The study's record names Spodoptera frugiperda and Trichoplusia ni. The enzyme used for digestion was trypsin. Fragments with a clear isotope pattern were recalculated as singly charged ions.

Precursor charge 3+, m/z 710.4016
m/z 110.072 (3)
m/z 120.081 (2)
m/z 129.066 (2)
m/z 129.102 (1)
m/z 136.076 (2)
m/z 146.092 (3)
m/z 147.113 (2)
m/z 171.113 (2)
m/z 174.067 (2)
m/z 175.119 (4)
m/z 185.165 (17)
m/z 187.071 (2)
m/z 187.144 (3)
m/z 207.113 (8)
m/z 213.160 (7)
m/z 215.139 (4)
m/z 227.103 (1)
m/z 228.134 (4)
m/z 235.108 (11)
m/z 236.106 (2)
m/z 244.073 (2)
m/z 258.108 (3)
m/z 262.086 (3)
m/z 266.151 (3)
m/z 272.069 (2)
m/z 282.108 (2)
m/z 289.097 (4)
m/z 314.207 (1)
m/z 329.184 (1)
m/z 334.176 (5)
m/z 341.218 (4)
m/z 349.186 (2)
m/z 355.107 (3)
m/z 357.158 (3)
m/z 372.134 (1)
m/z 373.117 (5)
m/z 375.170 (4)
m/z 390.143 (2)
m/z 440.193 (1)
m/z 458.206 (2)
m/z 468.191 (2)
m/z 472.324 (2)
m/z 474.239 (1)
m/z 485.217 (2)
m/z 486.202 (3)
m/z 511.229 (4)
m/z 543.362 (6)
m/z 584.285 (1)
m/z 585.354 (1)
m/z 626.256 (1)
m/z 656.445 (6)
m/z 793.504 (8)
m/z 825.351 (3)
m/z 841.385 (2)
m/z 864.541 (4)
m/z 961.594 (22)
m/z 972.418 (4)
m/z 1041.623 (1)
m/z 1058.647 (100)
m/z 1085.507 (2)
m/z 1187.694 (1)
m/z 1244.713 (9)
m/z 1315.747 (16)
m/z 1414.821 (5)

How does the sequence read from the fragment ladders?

Precursor m/z 710.4016 at 3+ works out to 2128.183 Da neutral mass.

y series, C-terminal end first, starting from the mass of water plus a proton (19.018):
y1 175.119: +156.101 = R
y ion 472.324: +297.205 = an open gap
y ion 543.362: +71.038 = A
y ion 656.445: +113.083 = L/I
y ion 793.504: +137.059 = H
y ion 864.541: +71.037 = A
y ion 961.594: +97.053 = P
y ion 1058.647: +97.053 = P
y ion 1187.694: +129.047 = E
y ion 1244.713: +57.019 = G
y ion 1315.747: +71.034 = A
y ion 1414.821: +99.074 = V
Beyond the last y ion, up to the whole peptide (MH+): 714.37 = an open gap

From the N-terminus, the b series, with one proton (1.007) as its origin:
b2 213.160: +212.153 = a gap that could be L/I + V
b3 341.218: +128.058 = Q

Given the precursor mass, the b ion at 341.218 and the y ion at 1414.821 break bonds that are 374.16 apart: an open gap

From these steps alone: {212.153}Q{374.16}VAGEPPAHLA{297.205}R. I and L are not distinguished.

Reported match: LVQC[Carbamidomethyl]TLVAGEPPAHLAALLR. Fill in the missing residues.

212.153 Da is LV, whose residues add up to 212.152.
374.16 Da is C[Carbamidomethyl]TL, whose residues add up to 374.162.
297.205 Da is ALL, whose residues add up to 297.205.
The whole peptide comes to 2128.183 Da, against 2128.183 measured.

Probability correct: 99%
Peak annotations: 110.072 imm. H | 129.066 int AG | 171.113 int VA | 175.119 y1 | 185.165 a2 | 187.071 int GE | 187.144 int TL-CO | 213.160 b2 | 215.139 int TL | 227.103 int EP | 228.134 int VQ | 244.073 int C[Carbamidomethyl]T-H2O | 258.108 int AGE | 262.086 int C[Carbamidomethyl]T | 266.151 int PPA | 289.097 int QC[Carbamidomethyl] | 314.207 int TLV | 341.218 b3 | 357.158 int C[Carbamidomethyl]TL-H2O | 372.134 int QC[Carbamidomethyl]T-H2O | 375.170 int C[Carbamidomethyl]TL | 390.143 int QC[Carbamidomethyl]T | 472.324 y4 | 474.239 int C[Carbamidomethyl]TLV | 543.362 y5 | 584.285 b5-H2O | 656.445 y6 | 793.504 y7 | 864.541 y8 | 961.594 y9 | 1041.623 y10-NH3 | 1058.647 y10 | 1187.694 y11 | 1244.713 y12 | 1315.747 y13 | 1414.821 y14